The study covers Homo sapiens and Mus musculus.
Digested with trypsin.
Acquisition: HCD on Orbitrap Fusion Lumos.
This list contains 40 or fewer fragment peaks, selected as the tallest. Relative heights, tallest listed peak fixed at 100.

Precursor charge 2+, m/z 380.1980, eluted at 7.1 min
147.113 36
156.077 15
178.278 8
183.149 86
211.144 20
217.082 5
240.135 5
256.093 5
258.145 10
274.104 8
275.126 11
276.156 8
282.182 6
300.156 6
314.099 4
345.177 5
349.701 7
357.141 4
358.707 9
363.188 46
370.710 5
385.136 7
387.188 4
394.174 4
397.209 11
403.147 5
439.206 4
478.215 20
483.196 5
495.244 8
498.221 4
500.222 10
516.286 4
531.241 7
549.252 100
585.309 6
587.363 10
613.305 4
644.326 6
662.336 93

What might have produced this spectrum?
PLADSEK
P(correct): 99%

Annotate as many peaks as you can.
147.11  y1
183.15  a2
211.14  b2
217.08  internal-SE
256.09  internal-ADS-H2O
258.15  y2-H2O
274.10  internal-ADS
276.16  y2
282.18  b3
300.16  internal-LAD
345.18  y3-H2O
363.19  y3
387.19  internal-LADS
397.21  b4
403.15  internal-ADSE
478.22  y4
531.24  y5-H2O
549.25  y5
644.33  y6-H2O
662.34  y6

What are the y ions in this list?
y1, y2, y3, y4, y5 and y6.

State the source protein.
AP-3 complex subunit delta-1 (AP3D1, O14617, Homo sapiens), residues 809 to 815; number of other genes with the same peptide: 1.